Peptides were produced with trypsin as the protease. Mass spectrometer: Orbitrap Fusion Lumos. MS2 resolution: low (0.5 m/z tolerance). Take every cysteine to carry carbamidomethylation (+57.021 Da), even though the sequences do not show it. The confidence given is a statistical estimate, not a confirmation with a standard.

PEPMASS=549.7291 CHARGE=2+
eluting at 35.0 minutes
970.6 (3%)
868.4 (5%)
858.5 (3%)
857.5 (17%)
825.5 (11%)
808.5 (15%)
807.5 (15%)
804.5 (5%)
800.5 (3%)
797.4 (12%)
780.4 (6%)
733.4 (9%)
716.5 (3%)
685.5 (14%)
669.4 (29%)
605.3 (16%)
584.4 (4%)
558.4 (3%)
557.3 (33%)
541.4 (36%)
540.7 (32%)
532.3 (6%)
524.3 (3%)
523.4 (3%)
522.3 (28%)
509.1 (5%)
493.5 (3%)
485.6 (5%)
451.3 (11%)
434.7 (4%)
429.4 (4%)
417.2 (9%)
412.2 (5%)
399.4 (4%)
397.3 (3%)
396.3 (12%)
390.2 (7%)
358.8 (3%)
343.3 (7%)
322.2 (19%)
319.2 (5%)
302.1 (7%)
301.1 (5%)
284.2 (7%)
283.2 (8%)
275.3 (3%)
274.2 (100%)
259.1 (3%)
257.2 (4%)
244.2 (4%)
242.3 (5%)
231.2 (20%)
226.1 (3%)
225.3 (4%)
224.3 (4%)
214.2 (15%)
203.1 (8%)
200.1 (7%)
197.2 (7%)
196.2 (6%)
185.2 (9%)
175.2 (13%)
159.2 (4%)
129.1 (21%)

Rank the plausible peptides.
DDAQM(ox)AEFR
How sure: 0.99

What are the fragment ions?
274.2 (a3), 540.7 (parent-H2O++), 669.4 (y5), 522.3 (y4), 231.2 (b2), 322.2 (y2), 175.2 (y1), 797.4 (y6), 451.3 (y3), 203.1 (a2), 302.1 (b3), 780.4 (y6-NH3), 412.2 (b4-H2O), 868.4 (y7), 434.7 (y7++), 399.4 (y6++), 523.4 (y4 iso1)